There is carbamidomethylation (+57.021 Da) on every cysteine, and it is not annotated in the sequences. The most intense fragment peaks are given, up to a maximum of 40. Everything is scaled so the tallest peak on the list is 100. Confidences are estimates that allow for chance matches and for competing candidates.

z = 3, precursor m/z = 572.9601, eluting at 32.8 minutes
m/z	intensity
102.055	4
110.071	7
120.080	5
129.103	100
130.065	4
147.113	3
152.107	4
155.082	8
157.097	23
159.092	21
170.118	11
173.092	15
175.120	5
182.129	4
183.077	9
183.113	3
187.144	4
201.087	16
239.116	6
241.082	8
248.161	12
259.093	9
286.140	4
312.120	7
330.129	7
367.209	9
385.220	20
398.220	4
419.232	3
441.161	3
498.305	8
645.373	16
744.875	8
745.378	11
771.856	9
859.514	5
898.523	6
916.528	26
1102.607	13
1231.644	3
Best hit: GVEAEEWGK[hydroxyisobutyryl]FLHTK
Estimated probability: 90%
Elemental formula: C79H117N19O24
Calculated mass: 1715.8519 Da
Explained intensity: 82%
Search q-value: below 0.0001
Precursor neutral mass: 1715.858 Da
Residues the ladder does not order: G1-V2, A4-E5, G8-K9
Fragment ions: y1 = 147.113, y2 = 248.161, y3 = 385.220, y4 = 498.305, y5 = 645.373, y7 = 916.528, y8 = 1102.607, y9 = 1231.644, b2 = 157.097, b3 = 286.140, y3-H2O = 367.209, y7-H2O = 898.523, a2 = 129.103, EA-CO internal = 173.092, EA-H2O internal = 183.077, EA internal = 201.087, HT internal = 239.116, EE-H2O internal = 241.082, EE internal = 259.093, EAE-H2O internal = 312.120, EAE internal = 330.129, FLH internal = 398.220, GK[hydroxyisobutyryl]F internal = 419.232, imm(E) = 102.055, imm(H) = 110.071, imm(F) = 120.080, imm(W) = 159.092

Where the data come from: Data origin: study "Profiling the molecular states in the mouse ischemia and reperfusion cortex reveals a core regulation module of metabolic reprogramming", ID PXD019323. Organism: Mus musculus. The proteins had been digested by trypsin. The measurements used Q Exactive Plus as the mass spectrometer and HCD for fragmentation.